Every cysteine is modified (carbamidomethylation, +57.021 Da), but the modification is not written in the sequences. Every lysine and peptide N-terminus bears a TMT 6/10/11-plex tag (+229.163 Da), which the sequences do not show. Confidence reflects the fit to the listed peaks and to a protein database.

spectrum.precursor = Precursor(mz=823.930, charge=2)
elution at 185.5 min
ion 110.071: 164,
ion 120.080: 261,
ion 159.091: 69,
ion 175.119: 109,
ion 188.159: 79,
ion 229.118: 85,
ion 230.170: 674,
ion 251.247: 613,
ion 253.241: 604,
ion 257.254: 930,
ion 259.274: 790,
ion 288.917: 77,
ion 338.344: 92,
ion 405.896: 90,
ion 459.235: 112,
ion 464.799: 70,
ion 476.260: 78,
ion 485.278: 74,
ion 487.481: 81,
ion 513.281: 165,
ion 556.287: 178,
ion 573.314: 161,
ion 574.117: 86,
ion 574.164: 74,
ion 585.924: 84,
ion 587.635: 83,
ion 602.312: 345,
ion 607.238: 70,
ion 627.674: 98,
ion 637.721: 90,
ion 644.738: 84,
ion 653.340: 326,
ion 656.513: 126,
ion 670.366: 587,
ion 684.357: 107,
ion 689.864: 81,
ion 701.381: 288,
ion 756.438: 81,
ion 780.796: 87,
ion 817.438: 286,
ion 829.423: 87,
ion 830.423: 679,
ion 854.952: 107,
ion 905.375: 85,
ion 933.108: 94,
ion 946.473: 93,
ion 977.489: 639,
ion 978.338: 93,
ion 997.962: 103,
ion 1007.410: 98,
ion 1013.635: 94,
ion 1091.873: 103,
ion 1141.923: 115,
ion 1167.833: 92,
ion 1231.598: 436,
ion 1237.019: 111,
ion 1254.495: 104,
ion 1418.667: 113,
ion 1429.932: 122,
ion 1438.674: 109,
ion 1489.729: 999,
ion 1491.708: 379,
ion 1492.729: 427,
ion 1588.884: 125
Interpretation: WGEVEFPPPFGR - 99%
Mods: only the fixed ones; Chemical formula: C77[13C]4H112N17[15N]O19; Theoretical neutral mass: 1645.8456 Da; Intensity explained: 38%; Backbone bonds with an ion: 8 of 11; Protein match: ATP-citrate synthase (MGAL_10B008351, A0A8B6DV70); Residues: 229-240; Species: Mytilus galloprovincialis; Neutral mass: 1645.845 Da; Order not shown by the fragments: G2-E3, P9-G11
Assignments:
F immonium 120.080
W immonium 159.091
y1 175.119
tag ion 230.170
y4-17 459.235
y4 476.260
y5-17 556.287
y5 573.314
b3 602.312
y6-17 653.340
y6 670.366
b4 701.381
y7 817.438
b5 830.423
y8 946.473
b6 977.489
y11 1231.598

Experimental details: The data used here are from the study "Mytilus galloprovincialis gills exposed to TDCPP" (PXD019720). Sample species: Mytilus galloprovincialis. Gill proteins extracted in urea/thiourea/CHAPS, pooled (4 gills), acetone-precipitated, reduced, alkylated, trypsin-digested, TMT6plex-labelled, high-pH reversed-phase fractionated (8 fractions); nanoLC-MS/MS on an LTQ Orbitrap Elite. The sample: run type: fraction series; material: gills; mixed conditions: control, solvent control (acetone) and TDCPP 10 µg/L at 7 and 28 days; extract: high pH reversed-phase peptide fraction; fraction: fraction 6. Peptides were produced with trypsin as the protease. Instrument of acquisition: LTQ Orbitrap Elite.